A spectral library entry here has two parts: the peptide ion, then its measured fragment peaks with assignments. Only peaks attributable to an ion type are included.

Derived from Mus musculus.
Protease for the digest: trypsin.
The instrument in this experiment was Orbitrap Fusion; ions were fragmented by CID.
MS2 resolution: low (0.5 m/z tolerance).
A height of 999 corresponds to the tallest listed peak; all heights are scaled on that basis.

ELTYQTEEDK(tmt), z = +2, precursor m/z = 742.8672
326.23	156 <b3-H2O>
344.36	29 <b3>
376.43	486 <y1>
489.33	228 <b4-H2O>
491.51	363 <y2>
507.34	70 <b4>
617.31	129 <b5-H2O>
620.42	625 <y3>
621.95	223 <y8²⁺>
635.35	245 <b5>
718.39	299 <b6-H2O>
734.09	963 <p-H2O²⁺>
749.49	220 <y4>
832.54	55 <y5-H2O>
847.44	109 <b7-H2O>
850.50	999 <y5>
851.43	82 <y5 M+1>
865.58	47 <b7>
976.57	44 <b8-H2O>
978.59	418 <y6>
979.61	28 <y6 M+1>
994.55	95 <b8>
1141.67	263 <y7>
1242.74	55 <y8>
Reliability: 99%